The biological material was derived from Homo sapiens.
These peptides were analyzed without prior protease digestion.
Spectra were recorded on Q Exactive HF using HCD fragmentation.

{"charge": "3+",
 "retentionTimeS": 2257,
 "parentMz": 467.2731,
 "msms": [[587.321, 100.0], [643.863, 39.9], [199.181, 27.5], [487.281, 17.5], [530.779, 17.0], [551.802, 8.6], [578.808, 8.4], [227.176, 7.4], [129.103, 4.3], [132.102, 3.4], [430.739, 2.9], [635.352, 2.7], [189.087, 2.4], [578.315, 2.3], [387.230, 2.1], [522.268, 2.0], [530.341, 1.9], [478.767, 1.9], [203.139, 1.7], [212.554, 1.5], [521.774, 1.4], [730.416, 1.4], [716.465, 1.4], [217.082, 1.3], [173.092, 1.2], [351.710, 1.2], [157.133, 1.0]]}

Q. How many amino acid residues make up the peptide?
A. It has 12 residues.

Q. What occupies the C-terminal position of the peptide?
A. The residue is leucine or isoleucine (L/I).

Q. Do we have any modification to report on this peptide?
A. The answer is no.

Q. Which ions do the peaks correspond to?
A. y(1) = 132.102; y(4) = 530.341; y(6) = 730.416; y(8)^2 = 487.281; y(9)^2 = 551.802; y(10)^2 = 587.321; y(11)^2 = 643.863; b(2) = 227.176; y(8)-NH3^2 = 478.767; y(10)-H2O^2 = 578.315; y(10)-NH3^2 = 578.808; y(11)-NH3^2 = 635.352; a(2) = 199.181; int. ES-CO = 189.087; int. ES = 217.082

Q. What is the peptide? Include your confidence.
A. LLAESRAEKNRL
Est. probability: 0.98

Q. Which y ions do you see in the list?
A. y1, y4, y6, y8, y9, y10 and y11.